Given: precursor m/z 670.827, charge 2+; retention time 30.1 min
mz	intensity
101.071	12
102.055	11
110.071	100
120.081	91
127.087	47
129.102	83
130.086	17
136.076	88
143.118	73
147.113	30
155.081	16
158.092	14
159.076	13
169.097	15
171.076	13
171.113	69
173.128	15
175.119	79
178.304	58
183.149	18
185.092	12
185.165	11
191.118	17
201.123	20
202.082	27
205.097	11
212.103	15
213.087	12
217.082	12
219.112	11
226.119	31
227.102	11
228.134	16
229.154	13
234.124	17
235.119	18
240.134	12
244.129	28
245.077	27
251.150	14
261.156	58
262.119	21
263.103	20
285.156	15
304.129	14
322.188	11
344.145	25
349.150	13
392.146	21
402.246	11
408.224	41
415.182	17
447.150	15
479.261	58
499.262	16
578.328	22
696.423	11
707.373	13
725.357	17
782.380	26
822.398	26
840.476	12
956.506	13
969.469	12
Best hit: VASNFDEVAFNK
Certainty: very high
Alternative assignments: nothing close
Chemical formula: C60H89N15O20; Monoisotopic mass: 1339.6408 Da; Matched intensity: 42%; Cleavages seen: 9 of 11; Observed mass: 1339.639 Da; Specificity: one end was not made by the enzyme; Order not shown by the fragments: V1-A2, S3-N4
Fragment ions: 102.055 (E immonium); 120.081 (F immonium); 129.102 (y1-H2O); 130.086 (y1-NH3); 143.118 (a2); 147.113 (y1); 171.113 (b2); 240.134 (b3-H2O); 244.129 (y2-NH3); 261.156 (y2); 344.145 (int(DEV)); 349.150 (int(SNF)); 392.146 (int(FDE)); 408.224 (y3); 415.182 (int(DEVA)); 479.261 (y4); 578.328 (y5); 707.373 (y6); 822.398 (y7); 969.469 (y8)

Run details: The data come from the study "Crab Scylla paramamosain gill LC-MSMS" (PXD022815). Organism(s): Scylla paramamosain. The digestion used trypsin. Note that the data were acquired on Orbitrap Fusion Lumos with HCD fragmentation.